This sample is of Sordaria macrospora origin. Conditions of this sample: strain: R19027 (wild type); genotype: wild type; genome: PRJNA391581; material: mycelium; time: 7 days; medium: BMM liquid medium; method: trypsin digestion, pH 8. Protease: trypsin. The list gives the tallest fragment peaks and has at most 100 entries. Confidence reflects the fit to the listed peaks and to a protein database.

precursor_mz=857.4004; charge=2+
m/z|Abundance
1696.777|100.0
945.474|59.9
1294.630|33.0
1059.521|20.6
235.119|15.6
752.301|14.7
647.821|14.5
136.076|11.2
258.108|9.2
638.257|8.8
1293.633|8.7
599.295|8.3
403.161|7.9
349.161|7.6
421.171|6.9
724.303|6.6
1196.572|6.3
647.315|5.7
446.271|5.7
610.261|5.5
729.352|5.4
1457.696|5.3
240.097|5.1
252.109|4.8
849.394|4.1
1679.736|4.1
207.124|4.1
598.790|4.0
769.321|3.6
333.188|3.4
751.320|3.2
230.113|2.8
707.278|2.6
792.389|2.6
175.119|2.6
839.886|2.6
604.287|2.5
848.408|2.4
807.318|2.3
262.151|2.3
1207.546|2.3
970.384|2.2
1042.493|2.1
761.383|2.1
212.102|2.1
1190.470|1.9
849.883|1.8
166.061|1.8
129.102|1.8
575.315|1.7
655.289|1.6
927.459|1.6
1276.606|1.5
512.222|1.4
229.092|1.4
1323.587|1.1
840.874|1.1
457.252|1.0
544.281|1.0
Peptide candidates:
1. QEYPHNPSWEIASR (very strong, 99%)
Modified residues: none
Molecular formula: C76H108N22O24
Monoisotopic mass: 1712.7907 Da
Cleavages seen: 11 of 13
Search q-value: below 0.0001
Protein's organism: Sordaria macrospora
Precursor neutral mass: 1712.786 Da
Residues whose order the peaks leave open: Q1-E2, P7-S8
Assignments: 136.076 -> immonium Y, 175.119 -> y1, 207.124 -> internal PH-CO, 212.102 -> internal NP, 230.113 -> a2, 235.119 -> internal PH, 240.097 -> b2-H2O, 252.109 -> internal HN, 258.108 -> b2, 262.151 -> y2, 333.188 -> y3, 349.161 -> internal PHN, 403.161 -> b3-H2O, 421.171 -> b3, 446.271 -> y4, 512.222 -> internal YPHN, 575.315 -> y5, 598.790 -> y10++, 638.257 -> b5-NH3, 647.315 -> y11++, 655.289 -> b5, 751.320 -> b6-H2O, 752.301 -> b6-NH3, 761.383 -> y6, 769.321 -> b6, 927.459 -> y8-H2O, 945.474 -> y8, 1042.493 -> y9-NH3, 1059.521 -> y9, 1196.572 -> y10, 1276.606 -> y11-NH3, 1293.633 -> y11